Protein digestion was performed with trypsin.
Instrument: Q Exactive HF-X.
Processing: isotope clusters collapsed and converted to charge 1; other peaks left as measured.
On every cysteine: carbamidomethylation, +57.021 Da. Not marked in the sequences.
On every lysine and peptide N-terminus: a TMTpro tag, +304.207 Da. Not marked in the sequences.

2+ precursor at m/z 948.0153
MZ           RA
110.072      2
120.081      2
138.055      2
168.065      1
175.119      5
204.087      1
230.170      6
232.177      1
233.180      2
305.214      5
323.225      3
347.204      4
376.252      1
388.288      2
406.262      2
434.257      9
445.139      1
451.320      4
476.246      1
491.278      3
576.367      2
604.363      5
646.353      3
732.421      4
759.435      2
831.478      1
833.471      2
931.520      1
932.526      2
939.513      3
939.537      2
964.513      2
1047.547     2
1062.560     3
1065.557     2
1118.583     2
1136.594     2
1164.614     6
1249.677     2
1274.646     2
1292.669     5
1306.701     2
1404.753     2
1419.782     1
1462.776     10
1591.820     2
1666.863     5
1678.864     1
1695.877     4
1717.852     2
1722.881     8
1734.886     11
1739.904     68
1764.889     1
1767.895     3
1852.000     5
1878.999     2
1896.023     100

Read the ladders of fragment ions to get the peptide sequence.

Precursor (2+) at m/z 948.0153: neutral mass 1894.016 Da.

In the y series, reading runs from the C-terminus and begins at water plus a proton (19.018):
y1 175.119: +156.101 = R
y3 347.204: +172.085 = maybe A + T; order not shown
y4 476.246: +129.042 = E
y6 646.353: +170.107 = maybe A + V, or G + L/I; order not shown
y7 759.435: +113.082 = L/I
y9 931.520: +172.085 = maybe A + T; order not shown
y10 1062.560: +131.040 = M
y(n) 1404.753: +342.193 = maybe R + W; order not shown
From the end of the y ladder to the whole peptide (MH+): 490.27 = maybe W, or A + D, or E + G, after taking off the terminal +304.21; order not shown

For the b series, read from the N-terminus and start from a proton (1.007):
b1 434.257: +433.250 = E with the terminal +304.21
b2 491.278: +57.021 = G
b3 604.363: +113.085 = L/I
b4 732.421: +128.058 = Q
b5 833.471: +101.050 = T
b6 964.513: +131.042 = M
b7 1065.557: +101.044 = T
b8 1136.594: +71.037 = A
b9 1249.677: +113.083 = L/I
b10 1306.701: +57.024 = G
b11 1419.782: +113.081 = L/I

What the steps support is EGLQTMTALGLE<gap 172.085>R; they leave the rest open. L stands for leucine or isoleucine, which have the same mass.

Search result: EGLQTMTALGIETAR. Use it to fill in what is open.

- TA: calculated 172.085, observed 172.085
Whole peptide: calculated 1894.015 Da, measured 1894.016.

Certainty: confident, 99%
Fragment annotation: 434.257 is b1; 175.119 is y1; 305.214 is tag ion; 604.363 is b3; 732.421 is b4; 347.204 is y3; 491.278 is b2; 646.353 is y6; 1062.560 is y10; 1136.594 is b8; 1065.557 is b7; 576.367 is a3; 1306.701 is b10; 1047.547 is b7-H2O; 1118.583 is b8-H2O; 833.471 is b5; 759.435 is y7; 406.262 is a1; 964.513 is b6; 1249.677 is b9; 932.526 is y9 M+1; 1404.753 is y13; 1274.646 is y12-NH3; 931.520 is y9; 476.246 is y4; 1419.782 is b11